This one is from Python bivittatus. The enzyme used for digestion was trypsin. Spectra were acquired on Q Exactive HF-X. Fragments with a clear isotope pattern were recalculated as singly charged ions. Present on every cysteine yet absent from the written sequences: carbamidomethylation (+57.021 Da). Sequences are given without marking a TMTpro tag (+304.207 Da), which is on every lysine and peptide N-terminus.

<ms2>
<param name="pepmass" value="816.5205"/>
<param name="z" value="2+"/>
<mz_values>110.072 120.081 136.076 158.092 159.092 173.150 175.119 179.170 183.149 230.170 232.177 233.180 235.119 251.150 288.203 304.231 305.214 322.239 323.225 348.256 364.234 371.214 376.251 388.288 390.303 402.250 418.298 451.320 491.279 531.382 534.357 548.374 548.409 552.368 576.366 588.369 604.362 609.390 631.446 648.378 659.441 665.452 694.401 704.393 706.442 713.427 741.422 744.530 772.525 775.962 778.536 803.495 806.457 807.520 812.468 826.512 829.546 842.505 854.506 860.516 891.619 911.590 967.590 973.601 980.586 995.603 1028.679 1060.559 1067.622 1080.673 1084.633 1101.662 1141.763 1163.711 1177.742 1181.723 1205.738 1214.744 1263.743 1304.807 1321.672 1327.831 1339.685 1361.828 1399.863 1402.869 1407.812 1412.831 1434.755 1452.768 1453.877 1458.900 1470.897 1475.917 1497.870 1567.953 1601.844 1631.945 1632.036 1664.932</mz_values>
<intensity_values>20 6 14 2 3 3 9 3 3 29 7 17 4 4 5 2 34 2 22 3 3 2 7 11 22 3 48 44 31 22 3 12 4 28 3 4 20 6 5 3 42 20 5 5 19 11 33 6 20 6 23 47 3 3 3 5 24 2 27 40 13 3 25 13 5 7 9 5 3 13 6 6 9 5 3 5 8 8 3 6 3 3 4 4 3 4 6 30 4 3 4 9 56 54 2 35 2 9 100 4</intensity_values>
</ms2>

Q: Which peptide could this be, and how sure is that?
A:
#1 ADLHLLLTK, probability 99%

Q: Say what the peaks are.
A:
- immonium H, 110.07
- whole tag, 305.21
- a(1)+, 348.26
- int LHL, 364.23
- b(4)++, 371.21
- b(1)+, 376.25
- y(1)+, 451.32
- b(2)+, 491.28
- y(2)-H2O+, 534.36
- y(2)+, 552.37
- a(3)+, 576.37
- b(3)+, 604.36
- y(3)+, 665.45
- a(4)+, 713.43
- b(4)+, 741.42
- y(4)+, 778.54
- precursor-H2O++, 807.52
- a(5)+, 826.51
- b(5)+, 854.51
- y(5)+, 891.62
- b(6)+, 967.59
- y(6)+, 1028.68
- b(7)+, 1080.67
- y(7)+, 1141.76
- b(8)-H2O+, 1163.71
- b(8)+, 1181.72
- precursor+, 1632.04